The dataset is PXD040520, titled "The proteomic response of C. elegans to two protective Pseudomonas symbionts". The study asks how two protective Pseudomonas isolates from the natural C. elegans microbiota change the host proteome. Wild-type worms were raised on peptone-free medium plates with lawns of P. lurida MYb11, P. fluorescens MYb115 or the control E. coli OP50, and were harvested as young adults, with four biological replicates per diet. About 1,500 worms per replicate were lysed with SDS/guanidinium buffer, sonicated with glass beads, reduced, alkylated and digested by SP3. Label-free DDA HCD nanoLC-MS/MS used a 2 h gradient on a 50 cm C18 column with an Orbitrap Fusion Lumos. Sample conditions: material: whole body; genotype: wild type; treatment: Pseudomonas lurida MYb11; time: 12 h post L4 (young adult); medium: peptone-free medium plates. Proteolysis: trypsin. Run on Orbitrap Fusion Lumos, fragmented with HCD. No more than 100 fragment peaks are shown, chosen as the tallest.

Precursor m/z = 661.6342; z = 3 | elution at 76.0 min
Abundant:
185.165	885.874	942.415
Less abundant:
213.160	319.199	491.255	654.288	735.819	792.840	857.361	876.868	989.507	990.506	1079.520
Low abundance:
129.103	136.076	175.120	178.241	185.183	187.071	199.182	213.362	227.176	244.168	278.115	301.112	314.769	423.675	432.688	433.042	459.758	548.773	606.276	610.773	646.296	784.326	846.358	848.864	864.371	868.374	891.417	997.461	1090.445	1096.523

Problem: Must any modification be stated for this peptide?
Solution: Yes - carbamidomethylation on C14.

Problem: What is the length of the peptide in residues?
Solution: Length: 16 residues.

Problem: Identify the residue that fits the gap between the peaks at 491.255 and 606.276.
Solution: A residue mass of 115.027, that of aspartate (D), matches the observed gap of 115.021.

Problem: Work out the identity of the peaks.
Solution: 175.12 = y1 +R | 491.26 = y3 +C(+57.02)R | 606.28 = y4 +D | 864.37 = y6 +EE | 432.69 = y6^2+ | 610.77 = y9^2+ +IQD | 654.29 = y10^2+ +S | 735.82 = y11^2+ +Y | 792.84 = y12^2+ +N | 857.36 = y13^2+ +E | 885.87 = y14^2+ +G | 942.42 = y15^2+ +L | 213.16 = b2 +VL | 846.36 = y6-H2O | 423.68 = y6-H2O^2+ | 784.33 = y12-NH3^2+ | 876.87 = y14-H2O^2+ | 185.17 = a2 | 187.07 = GE internal | 278.12 = NY internal | 301.11 = GEN internal | 136.08 = immonium Y

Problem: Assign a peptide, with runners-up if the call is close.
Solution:
#1 VLGENYSIQDEEDC(+57.02)RR | 99%

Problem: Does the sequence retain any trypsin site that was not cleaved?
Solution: 1; cleavage was missed after R15.

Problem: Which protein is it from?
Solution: Tr-type G domain-containing protein (eftu-2, Q23463), residues 513 to 528; it is shared, with other genes numbering 1.

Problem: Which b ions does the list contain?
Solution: b2.

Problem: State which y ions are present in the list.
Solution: y1, y3, y4, y6, y9, y10, y11, y12, y13, y14 and y15.